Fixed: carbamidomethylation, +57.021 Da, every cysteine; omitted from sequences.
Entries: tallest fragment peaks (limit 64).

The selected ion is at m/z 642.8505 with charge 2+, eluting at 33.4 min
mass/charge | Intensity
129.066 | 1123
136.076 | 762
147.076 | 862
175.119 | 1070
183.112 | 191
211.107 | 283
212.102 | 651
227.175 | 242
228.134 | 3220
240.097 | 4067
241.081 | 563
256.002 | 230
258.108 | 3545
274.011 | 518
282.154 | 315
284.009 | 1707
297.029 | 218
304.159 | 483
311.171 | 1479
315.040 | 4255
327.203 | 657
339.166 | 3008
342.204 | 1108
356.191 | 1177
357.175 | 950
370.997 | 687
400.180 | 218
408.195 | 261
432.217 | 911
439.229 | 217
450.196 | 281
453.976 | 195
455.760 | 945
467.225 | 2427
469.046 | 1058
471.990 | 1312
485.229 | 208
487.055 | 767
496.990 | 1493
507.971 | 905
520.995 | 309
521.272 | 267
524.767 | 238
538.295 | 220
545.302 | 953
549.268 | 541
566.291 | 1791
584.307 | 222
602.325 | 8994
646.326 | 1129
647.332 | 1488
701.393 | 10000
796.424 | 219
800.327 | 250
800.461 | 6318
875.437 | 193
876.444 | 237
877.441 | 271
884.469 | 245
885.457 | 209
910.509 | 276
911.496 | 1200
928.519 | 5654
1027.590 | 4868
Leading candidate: Q[Deamidated]QVQVVGLQER (highly likely)
Modifications: deamidation on Q1; Error: +2.4 ppm; Explained intensity: 70%; Protein match: Kinesin-like protein KIF2A (KIF2A, O00139); Position in protein: 392-402; Stretches of unproven order: Q1-Q2
Fragment assignments:
y1 175.119
y2 304.159
y3 432.217
y4 545.302
y5 602.325
y6 701.393
y7 800.461
y8 928.519
y9 1027.590
b2 258.108
b3 357.175
b4 485.229
b5 584.307
y8-H2O 910.509
y8-NH3 911.496
y8-H2O^2+ 455.760
b2-H2O 240.097
b2-NH3 241.081
b3-H2O 339.166
b4-H2O 467.225
b5-H2O 566.291
internal QV 228.134
internal VQV 327.203
internal QVQ 356.191

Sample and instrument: Species sampled: Homo sapiens. Cleaved with trypsin. Spectra were acquired by HCD fragmentation.